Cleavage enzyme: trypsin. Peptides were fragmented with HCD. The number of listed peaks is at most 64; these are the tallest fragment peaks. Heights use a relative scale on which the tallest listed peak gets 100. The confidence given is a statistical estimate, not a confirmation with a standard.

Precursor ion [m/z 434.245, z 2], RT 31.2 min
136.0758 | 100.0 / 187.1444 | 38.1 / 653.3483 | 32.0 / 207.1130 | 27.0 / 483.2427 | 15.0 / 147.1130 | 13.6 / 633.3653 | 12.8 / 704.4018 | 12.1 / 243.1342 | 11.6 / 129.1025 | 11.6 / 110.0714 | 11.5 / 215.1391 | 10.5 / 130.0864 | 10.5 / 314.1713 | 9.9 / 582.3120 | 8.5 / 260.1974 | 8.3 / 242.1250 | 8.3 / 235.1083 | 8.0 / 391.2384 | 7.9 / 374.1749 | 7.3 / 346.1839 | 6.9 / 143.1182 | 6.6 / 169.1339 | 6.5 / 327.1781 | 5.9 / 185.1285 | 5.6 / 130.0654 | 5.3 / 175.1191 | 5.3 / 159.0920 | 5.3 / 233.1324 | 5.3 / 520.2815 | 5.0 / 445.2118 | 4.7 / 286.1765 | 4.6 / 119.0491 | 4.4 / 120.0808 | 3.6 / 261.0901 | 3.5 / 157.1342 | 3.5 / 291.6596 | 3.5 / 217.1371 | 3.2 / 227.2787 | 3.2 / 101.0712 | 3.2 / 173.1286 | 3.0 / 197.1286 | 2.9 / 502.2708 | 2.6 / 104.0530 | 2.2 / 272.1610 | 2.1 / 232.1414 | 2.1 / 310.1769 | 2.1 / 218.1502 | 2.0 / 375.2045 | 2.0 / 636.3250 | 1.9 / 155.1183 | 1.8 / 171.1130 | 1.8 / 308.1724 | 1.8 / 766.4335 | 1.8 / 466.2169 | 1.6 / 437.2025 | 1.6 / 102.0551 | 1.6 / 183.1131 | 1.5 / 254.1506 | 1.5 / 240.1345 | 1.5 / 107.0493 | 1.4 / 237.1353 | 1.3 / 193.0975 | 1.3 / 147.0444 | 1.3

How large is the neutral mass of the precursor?
866.475 Da, calculated as (m/z − 1.00728) × 2.

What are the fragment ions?
| m/z | ion |
|---|---|
| 175.12 | y1 |
| 232.14 | y2 |
| 346.18 | y3 |
| 483.24 | y4 |
| 242.13 | y4^2 |
| 582.31 | y5 |
| 291.66 | y5^2 |
| 653.35 | y6 |
| 327.18 | y6^2 |
| 766.43 | y7 |
| 215.14 | b2 |
| 286.18 | b3 |
| 466.22 | y4-NH3 |
| 636.33 | y6-NH3 |
| 375.20 | y7-NH3^2 |
| 197.13 | b2-H2O |
| 187.14 | a2 |
| 308.17 | int. AVH |
| 110.07 | imm(H) |

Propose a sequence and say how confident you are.
TIAVHNGR
Est. probability: 99%

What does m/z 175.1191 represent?
At m/z 175.1191 the ion is y1, which denotes the last residue (R), charge 1+.